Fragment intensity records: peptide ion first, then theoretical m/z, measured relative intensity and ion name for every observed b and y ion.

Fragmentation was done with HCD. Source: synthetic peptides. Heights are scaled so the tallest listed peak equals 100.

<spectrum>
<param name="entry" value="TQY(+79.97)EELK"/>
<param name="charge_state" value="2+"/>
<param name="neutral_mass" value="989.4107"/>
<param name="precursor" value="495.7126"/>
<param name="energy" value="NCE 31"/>
<mz_values>889.370 761.312 731.228 602.186 518.282 473.143 445.189 389.239 260.197 230.114 147.113</mz_values>
<intensity_values>9.0 100.0 5.0 5.0 10.0 7.0 8.0 8.0 38.0 27.0 32.0</intensity_values>
<ion>"y6" "y5" "b5" "b4" "y4" "b3" "y6^2+" "y3" "y2" "b2" "y1"</ion>
</spectrum>

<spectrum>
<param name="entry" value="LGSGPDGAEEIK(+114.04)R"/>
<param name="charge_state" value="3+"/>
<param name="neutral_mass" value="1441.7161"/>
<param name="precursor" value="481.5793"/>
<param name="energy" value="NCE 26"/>
<mz_values>1031.512 916.485 913.390 859.463 788.426 784.347 665.323 659.383 655.305 636.813 593.297 584.267 564.786 530.341 527.246 516.259 458.746 430.235 417.257 412.219 394.717 330.195 315.166 265.674 258.145 209.132 175.119 171.113</mz_values>
<intensity_values>4.0 12.0 11.0 7.0 41.0 9.0 100.0 61.0 12.0 61.0 44.0 19.0 49.0 52.0 7.0 1.0 5.0 2.0 54.0 2.0 4.0 3.0 4.0 9.0 6.0 1.0 11.0 27.0</intensity_values>
<ion>"y8" "y7" "b10" "y6" "y5" "b9" "y12^2+" "y4" "b8" "y11^2+" "y10^2+" "b7" "y9^2+" "y3" "b6" "y8^2+" "y7^2+" "y6^2+" "y2" "b5" "y5^2+" "y4^2+" "b4" "y3^2+" "b3" "y2^2+" "y1" "b2"</ion>
</spectrum>

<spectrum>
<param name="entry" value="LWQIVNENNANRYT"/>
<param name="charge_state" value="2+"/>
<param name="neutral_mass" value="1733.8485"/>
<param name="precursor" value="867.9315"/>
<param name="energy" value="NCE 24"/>
<mz_values>1452.734 1435.692 1307.634 1296.633 1194.550 1182.590 1111.553 1095.481 997.510 981.438 883.467 852.396 811.390 808.402 754.425 738.353 726.871 718.350 654.321 640.382 624.310 553.273 548.244 541.313 439.230 428.229 300.171 283.129</mz_values>
<intensity_values>2.0 22.0 38.0 1.0 59.0 3.0 2.0 68.0 2.0 19.0 5.0 23.0 8.0 7.0 4.0 12.0 15.0 27.0 1.0 19.0 12.0 15.0 1.0 34.0 11.0 100.0 54.0 6.0</intensity_values>
<ion>"b12" "y12" "y11" "b11" "y10" "b10" "b9" "y9" "b8" "y8" "b7" "y7" "y13^2+" "b13^2+" "b6" "y6" "b12^2+" "y12^2+" "y11^2+" "b5" "y5" "y4" "y9^2+" "b4" "y3" "b3" "b2" "y2"</ion>
</spectrum>

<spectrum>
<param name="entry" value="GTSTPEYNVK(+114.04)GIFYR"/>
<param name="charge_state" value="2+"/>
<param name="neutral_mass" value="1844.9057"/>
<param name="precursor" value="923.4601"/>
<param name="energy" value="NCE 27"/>
<mz_values>1600.812 1499.764 1402.711 1361.670 1273.669 1248.585 1191.564 1110.605 996.562 949.426 897.494 894.949 844.426 800.910 750.386 736.315 655.356 637.338 598.335 573.251 485.251 347.156 338.182 175.119 159.076</mz_values>
<intensity_values>2.0 71.0 6.0 3.0 23.0 1.0 4.0 27.0 13.0 3.0 25.0 2.0 5.0 16.0 100.0 2.0 29.0 5.0 3.0 2.0 19.0 3.0 6.0 6.0 6.0</intensity_values>
<ion>"y12" "y11" "y10" "b12" "y9" "b11" "b10" "y8" "y7" "b9" "y6" "y14^2+" "y13^2+" "y12^2+" "y11^2+" "b7" "y5" "y9^2+" "y4" "b6" "y3" "b4" "y2" "y1" "b2"</ion>
</spectrum>

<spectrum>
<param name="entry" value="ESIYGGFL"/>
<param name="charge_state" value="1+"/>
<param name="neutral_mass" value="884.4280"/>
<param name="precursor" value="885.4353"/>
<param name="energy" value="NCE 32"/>
<mz_values>607.272 556.277 493.229 393.213 336.192 330.166 279.170 217.082</mz_values>
<intensity_values>19.2 63.8 27.7 14.9 27.7 100.0 72.4 72.4</intensity_values>
<ion>"b6" "y5" "b4" "y4" "y3" "b3" "y2" "b2"</ion>
</spectrum>

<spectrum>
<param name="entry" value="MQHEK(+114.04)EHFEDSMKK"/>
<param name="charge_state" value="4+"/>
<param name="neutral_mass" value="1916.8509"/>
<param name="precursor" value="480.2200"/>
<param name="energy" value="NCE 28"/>
<mz_values>884.418 822.333 761.354 756.812 737.350 713.296 696.832 655.783 608.307 596.277 591.261 575.763 553.591 517.727 511.242 507.905 493.280 442.713 437.524 406.248 397.165 304.657 275.208 260.106 247.144 147.113</mz_values>
<intensity_values>8.0 6.0 12.0 22.0 14.0 21.0 5.0 8.0 19.0 26.0 41.0 4.0 100.0 16.0 11.0 3.0 14.0 18.0 7.0 7.0 12.0 8.0 8.0 18.0 31.0 27.0</intensity_values>
<ion>"y7" "b12^2+" "y11^2+" "b11^2+" "y6" "b10^2+" "y10^2+" "b9^2+" "y5" "y13^3+" "b8^2+" "y9^2+" "y12^3+" "b7^2+" "y8^2+" "y11^3+" "y4" "y7^2+" "b9^3+" "y3" "b3" "y5^2+" "y2" "b2" "y4^2+" "y1"</ion>
</spectrum>

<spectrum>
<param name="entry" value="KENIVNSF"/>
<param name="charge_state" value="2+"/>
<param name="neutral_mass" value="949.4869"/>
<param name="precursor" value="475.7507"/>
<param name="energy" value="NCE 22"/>
<mz_values>785.415 698.383 584.340 579.314 485.272 466.230 393.211 372.188 367.161 349.695 292.674 258.145 253.118 166.086</mz_values>
<intensity_values>45.0 44.0 80.0 2.0 64.0 17.0 36.0 8.0 40.0 13.0 11.0 6.0 100.0 100.0</intensity_values>
<ion>"b7" "b6" "b5" "y5" "b4" "y4" "b7^2+" "b3" "y3" "b6^2+" "b5^2+" "b2" "y2" "y1"</ion>
</spectrum>

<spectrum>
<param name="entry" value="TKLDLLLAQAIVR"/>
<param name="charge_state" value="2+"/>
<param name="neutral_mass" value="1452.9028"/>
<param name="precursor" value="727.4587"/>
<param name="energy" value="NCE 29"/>
<mz_values>1279.798 1224.767 1180.730 1111.683 1067.646 996.656 883.572 868.550 797.513 770.488 684.429 676.935 657.404 640.403 586.367 571.345 458.309 458.261 387.271 343.234 274.187 230.150 175.119</mz_values>
<intensity_values>3.0 75.0 3.0 52.0 3.0 32.0 66.0 11.0 27.0 100.0 44.0 18.0 92.0 2.0 34.0 38.0 10.0 34.0 9.0 42.0 12.0 93.0 20.0</intensity_values>
<ion>"b12" "y11" "b11" "y10" "b10" "y9" "y8" "b8" "b7" "y7" "b6" "y12^2+" "y6" "b12^2+" "y5" "b5" "y4" "b4" "y3" "b3" "y2" "b2" "y1"</ion>
</spectrum>

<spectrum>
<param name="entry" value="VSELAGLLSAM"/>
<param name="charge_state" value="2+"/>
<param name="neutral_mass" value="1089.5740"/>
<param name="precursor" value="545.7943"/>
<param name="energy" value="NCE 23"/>
<mz_values>941.530 870.493 783.461 670.377 662.354 591.317 500.271 429.234 421.212 316.150 308.127 221.095 187.108 150.058</mz_values>
<intensity_values>11.0 16.0 26.0 57.0 18.0 21.0 20.0 18.0 57.0 12.0 46.0 59.0 10.0 100.0</intensity_values>
<ion>"b10" "b9" "b8" "b7" "y7" "y6" "b5" "b4" "y4" "b3" "y3" "y2" "b2" "y1"</ion>
</spectrum>

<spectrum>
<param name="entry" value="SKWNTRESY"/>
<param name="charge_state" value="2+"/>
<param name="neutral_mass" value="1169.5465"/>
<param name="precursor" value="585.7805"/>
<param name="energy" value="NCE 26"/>
<mz_values>989.480 955.427 902.448 773.405 769.348 655.305 554.257 542.265 516.257 495.244 478.217 451.728 402.214 269.113 216.134 182.081</mz_values>
<intensity_values>2.0 100.0 2.0 2.0 28.0 7.0 4.0 11.0 2.0 14.0 5.0 5.0 8.0 3.0 39.0 4.0</intensity_values>
<ion>"b8" "y7" "b7" "b6" "y6" "y5" "y4" "y8^2+" "b4" "b8^2+" "y7^2+" "b7^2+" "b3" "y2" "b2" "y1"</ion>
</spectrum>